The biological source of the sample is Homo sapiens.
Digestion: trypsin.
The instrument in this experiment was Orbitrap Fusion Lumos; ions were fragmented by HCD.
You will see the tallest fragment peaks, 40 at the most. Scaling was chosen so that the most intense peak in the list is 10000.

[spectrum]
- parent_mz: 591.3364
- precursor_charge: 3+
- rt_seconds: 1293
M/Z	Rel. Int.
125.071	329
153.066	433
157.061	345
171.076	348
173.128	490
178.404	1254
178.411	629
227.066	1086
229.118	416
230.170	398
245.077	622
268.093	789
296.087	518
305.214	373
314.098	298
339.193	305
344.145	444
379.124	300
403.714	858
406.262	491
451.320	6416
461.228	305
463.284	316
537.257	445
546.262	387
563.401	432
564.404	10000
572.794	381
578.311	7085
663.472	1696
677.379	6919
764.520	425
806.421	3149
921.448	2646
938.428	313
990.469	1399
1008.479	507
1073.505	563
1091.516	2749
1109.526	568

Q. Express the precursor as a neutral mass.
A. The m/z less the proton mass (1.00728), all multiplied by 3, is 1770.987 Da.

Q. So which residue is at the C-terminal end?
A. Lysine, symbol K.

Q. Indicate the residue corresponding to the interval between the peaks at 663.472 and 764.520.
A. The spacing comes out at 101.048. That corresponds to threonine (T), residue mass 101.048.

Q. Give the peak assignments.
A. 227.066 ED-H2O internal, 229.118 VE internal, 245.077 ED internal, 305.214 cleaved tag, 344.145 DVE internal, 406.262 b1, 451.320 y1, 463.284 b2, 564.404 y2, 578.311 b3, 663.472 y3, 677.379 b4, 764.520 y4, 806.421 b5, 921.448 b6, 990.469 b7-H2O, 1008.479 b7, 1091.516 b8-H2O, 1109.526 b8

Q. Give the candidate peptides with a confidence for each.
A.
#1 [+304.2071]-TGDVEDSTVLK[+304.2071], probability 0.99

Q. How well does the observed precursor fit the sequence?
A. The computed m/z is 591.3360; the error is therefore +0.8 ppm.

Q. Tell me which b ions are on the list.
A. b1, b2, b3, b4, b5, b6, b7 and b8.

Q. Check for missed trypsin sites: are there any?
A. No.